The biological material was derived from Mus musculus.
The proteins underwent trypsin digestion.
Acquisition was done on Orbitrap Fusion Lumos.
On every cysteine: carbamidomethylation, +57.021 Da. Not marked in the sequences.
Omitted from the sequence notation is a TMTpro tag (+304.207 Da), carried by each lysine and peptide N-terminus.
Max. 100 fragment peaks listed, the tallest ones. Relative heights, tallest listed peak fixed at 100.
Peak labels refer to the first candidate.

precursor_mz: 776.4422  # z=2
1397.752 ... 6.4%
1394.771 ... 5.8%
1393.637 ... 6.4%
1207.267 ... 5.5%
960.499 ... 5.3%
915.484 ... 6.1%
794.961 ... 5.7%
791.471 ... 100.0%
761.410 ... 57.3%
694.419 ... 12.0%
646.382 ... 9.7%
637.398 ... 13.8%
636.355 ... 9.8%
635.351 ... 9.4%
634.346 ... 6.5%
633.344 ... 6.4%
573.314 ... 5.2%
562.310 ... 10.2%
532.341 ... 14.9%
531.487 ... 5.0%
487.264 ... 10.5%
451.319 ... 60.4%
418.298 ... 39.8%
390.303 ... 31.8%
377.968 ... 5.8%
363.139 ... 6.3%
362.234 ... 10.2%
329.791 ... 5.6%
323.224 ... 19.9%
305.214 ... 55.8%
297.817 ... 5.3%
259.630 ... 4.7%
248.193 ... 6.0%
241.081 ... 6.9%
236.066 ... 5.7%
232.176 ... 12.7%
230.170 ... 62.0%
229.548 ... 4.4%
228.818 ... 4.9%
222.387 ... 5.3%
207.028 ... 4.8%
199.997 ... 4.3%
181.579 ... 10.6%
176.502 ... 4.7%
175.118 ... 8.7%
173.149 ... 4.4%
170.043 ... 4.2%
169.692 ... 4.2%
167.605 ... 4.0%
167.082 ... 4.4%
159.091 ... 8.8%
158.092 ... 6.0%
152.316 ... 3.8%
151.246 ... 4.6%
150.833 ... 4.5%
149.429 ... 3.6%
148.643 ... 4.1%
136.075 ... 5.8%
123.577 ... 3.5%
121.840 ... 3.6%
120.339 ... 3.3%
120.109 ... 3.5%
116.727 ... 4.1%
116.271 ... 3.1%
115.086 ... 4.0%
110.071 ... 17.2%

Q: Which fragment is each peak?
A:
451.319,y1
637.398,y2
694.419,y3
791.471,y4
418.298,b1
532.341,b2
646.382,b3
761.410,b4
915.484,b6
390.303,a1
159.091,W immonium
305.214,whole tag

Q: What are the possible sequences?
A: LNNDPGWK
Estimated confidence: 99%

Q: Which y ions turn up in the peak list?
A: y1, y2, y3 and y4.

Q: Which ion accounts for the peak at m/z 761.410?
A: The peak at m/z 761.410 comes from b4, that is, the first 4 residues (LNND), charge 1+.

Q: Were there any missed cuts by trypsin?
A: Zero missed sites.